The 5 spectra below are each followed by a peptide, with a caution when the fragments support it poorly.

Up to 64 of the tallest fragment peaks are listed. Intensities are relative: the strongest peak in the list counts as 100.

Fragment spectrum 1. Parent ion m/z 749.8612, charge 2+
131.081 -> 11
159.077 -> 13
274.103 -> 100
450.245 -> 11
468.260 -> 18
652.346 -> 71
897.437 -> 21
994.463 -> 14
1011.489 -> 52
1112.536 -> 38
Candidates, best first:
- SADLTNSSAPSPSHK: 0.99
Formula: C61H99N19O25
Source protein: Serine/threonine-protein kinase MARK2 (MARK2, Q7KZI7)
Residues: 380-394
Cleavage: one end was not made by the enzyme
Fragment annotation: 131.081 a2 | 159.077 b2 | 274.103 b3 | 450.245 y4-18 | 468.260 y4 | 652.346 y6 | 897.437 y9 | 994.463 y10-17 | 1011.489 y10 | 1112.536 y11

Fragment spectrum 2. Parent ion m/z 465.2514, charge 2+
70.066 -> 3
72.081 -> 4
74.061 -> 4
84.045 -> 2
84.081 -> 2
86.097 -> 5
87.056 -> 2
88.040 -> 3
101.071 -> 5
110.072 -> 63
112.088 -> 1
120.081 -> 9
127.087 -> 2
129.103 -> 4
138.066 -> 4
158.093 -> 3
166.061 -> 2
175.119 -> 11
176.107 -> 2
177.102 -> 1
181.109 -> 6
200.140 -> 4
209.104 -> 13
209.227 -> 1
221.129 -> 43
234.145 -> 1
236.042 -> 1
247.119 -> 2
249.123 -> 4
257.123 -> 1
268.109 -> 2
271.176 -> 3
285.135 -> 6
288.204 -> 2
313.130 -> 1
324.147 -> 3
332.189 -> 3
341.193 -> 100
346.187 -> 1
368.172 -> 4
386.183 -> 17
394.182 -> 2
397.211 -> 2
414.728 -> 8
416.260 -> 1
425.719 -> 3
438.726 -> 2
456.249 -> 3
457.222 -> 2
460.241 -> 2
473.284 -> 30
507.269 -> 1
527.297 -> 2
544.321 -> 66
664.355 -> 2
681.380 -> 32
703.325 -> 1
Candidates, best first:
- TFHAGQLR: 0.99
Formula: C41H64N14O11
Source protein: Serine/threonine-protein kinase MARK2 (MARK2, Q7KZI7)
Residues: 596-603
Cleavage: one end was not made by the enzyme
Fragment annotation: 74.061 a1 | 84.045 immonium Q-17 | 86.097 immonium L/I | 101.071 immonium Q | 110.072 immonium H | 112.088 immonium R-17 | 120.081 immonium F | 158.093 y1-17 | 175.119 y1 | 181.109 int(HA-28) | 209.104 int(HA) | 221.129 a2 | 249.123 b2 | 257.123 int(AGQ) | 271.176 y2-17 | 285.135 int(FH) | 288.204 y2 | 341.193 y6(2+) | 368.172 b3-18 | 386.183 b3 | 394.182 int(HAGQ) | 414.728 y7(2+) | 416.260 y3 | 456.249 prec-18(2+) | 457.222 b4 | 473.284 y4 | 527.297 y5-17 | 544.321 y5 | 664.355 y6-17 | 681.380 y6

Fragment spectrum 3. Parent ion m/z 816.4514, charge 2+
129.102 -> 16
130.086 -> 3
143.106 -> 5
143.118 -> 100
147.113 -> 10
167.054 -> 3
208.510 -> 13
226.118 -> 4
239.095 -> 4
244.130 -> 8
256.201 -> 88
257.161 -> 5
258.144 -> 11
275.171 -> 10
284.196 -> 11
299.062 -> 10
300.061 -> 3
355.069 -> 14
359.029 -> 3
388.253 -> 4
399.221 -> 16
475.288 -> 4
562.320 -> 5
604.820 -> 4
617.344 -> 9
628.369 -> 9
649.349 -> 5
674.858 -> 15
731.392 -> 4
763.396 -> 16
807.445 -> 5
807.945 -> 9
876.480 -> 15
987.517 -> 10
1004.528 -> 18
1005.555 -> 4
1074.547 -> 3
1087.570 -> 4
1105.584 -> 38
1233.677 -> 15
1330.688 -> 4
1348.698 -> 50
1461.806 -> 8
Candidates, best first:
- [Carbamidomethyl]-IIDKTQLNSSSLQK: 0.80
- none of these: 0.20
Fragment annotation: 129.102 y1-18 | 130.086 y1-17 | 143.118 a1 | 147.113 y1 | 244.130 int(DK) | 256.201 a2 | 257.161 y2-18 | 258.144 y2-17 | 275.171 y2 | 284.196 b2 | 388.253 y3 | 399.221 b3 | 475.288 y4 | 562.320 y5 | 617.344 y11(2+) | 628.369 b5 | 649.349 y6 | 674.858 y12(2+) | 731.392 y13(2+) | 763.396 y7 | 807.445 prec-18(2+) | 807.945 prec-17(2+) | 876.480 y8 | 987.517 y9-17 | 1004.528 y9 | 1087.570 y10-18 | 1105.584 y10 | 1233.677 y11 | 1330.688 y12-18 | 1348.698 y12 | 1461.806 y13

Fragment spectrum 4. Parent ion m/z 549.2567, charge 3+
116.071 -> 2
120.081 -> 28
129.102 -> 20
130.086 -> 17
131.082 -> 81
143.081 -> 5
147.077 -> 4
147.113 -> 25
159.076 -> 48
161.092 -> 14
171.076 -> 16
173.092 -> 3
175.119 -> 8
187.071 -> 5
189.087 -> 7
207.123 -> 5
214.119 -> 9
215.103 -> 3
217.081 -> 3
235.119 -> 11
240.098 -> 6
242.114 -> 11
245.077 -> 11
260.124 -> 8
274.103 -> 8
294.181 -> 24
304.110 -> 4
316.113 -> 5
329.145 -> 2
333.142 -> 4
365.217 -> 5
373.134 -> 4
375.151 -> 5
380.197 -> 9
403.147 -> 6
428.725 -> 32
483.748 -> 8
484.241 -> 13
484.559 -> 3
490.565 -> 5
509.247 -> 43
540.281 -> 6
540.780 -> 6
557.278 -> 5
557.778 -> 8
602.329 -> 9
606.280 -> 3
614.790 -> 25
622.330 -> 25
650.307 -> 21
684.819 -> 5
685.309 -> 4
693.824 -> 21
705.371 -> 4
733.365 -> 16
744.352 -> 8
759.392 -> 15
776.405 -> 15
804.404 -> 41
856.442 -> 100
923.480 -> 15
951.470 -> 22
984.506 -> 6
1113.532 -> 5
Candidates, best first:
- SATSADEQPHIGNYR: 0.99
Formula: C68H104N22O26
Source protein: Serine/threonine-protein kinase MARK2 (MARK2, Q7KZI7)
Residues: 40-54
Cleavage: one end was not made by the enzyme
Fragment annotation: 131.082 a2 | 159.076 b2 | 161.092 int(TS-28) | 171.076 int(TS-18) | 173.092 int(AT) | 175.119 y1 | 187.071 int(AD) | 189.087 int(TS) | 207.123 int(PH-28) | 217.081 int(DE-28) | 235.119 int(PH) | 242.114 b3-18 | 245.077 int(DE) | 260.124 b3 | 274.103 int(SAD) | 316.113 int(ADE) | 329.145 b4-18 | 373.134 int(DEQ) | 375.151 int(TSAD) | 380.197 y6(2+) | 403.147 int(SADE) | 428.725 y7(2+) | 484.241 y8-17(2+) | 509.247 y4 | 557.278 y9(2+) | 606.280 y10-17(2+) | 614.790 y10(2+) | 622.330 y5 | 650.307 y11(2+) | 684.819 y12-18(2+) | 685.309 y12-17(2+) | 693.824 y12(2+) | 744.352 y13(2+) | 759.392 y6 | 856.442 y7 | 984.506 y8

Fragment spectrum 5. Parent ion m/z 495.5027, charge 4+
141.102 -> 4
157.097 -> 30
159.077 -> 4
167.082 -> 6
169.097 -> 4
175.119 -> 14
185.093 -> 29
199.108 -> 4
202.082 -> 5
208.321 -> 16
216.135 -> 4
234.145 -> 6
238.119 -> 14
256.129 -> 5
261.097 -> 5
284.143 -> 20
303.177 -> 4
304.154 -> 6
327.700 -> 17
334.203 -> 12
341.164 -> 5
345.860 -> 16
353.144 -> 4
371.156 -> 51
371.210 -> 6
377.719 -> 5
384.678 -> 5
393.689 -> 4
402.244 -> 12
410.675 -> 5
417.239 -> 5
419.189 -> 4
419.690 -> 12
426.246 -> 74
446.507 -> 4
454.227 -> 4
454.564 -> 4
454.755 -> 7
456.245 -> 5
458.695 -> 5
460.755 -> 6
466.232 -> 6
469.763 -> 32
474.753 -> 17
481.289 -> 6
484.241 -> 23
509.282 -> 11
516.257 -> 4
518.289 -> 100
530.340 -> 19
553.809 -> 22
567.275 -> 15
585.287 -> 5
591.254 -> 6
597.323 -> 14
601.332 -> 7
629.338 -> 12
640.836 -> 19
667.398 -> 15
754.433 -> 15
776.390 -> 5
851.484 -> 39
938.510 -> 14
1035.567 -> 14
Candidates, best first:
- PSADLTNSSAPSPSHKVQR: 0.99
Formula: C82H135N27O30
Source protein: Serine/threonine-protein kinase MARK2 (MARK2, Q7KZI7)
Residues: 379-397
Fragment annotation: 141.102 int(AP-28) | 157.097 a2 | 159.077 int(SA) | 167.082 b2-18 | 169.097 int(AP) | 175.119 y1 | 185.093 b2 | 202.082 int(NS) | 238.119 b3-18 | 256.129 b3 | 303.177 y2 | 334.203 y5(2+) | 345.860 y9(3+) | 353.144 b4-18 | 371.156 b4 | 377.719 y6(2+) | 402.244 y3 | 417.239 y7-18(2+) | 426.246 y7(2+) | 456.245 a5 | 460.755 y8-18(2+) | 466.232 b5-18 | 469.763 y8(2+) | 484.241 b5 | 509.282 y9-18(2+) | 518.289 y9(2+) | 530.340 y4 | 553.809 y10(2+) | 567.275 b6-18 | 585.287 b6 | 597.323 y11(2+) | 640.836 y12(2+) | 667.398 y5 | 754.433 y6 | 851.484 y7 | 938.510 y8 | 1035.567 y9

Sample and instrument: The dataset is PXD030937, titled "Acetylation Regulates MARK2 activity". This one is from Homo sapiens. Sample details: strain: 293A; material: immunopurified MARK2 gel band from transfected cells; genotype: MARK2-K82R (kinase inactive) overexpression. Digestion enzyme: trypsin. Spectra were recorded on Q Exactive HF using HCD fragmentation.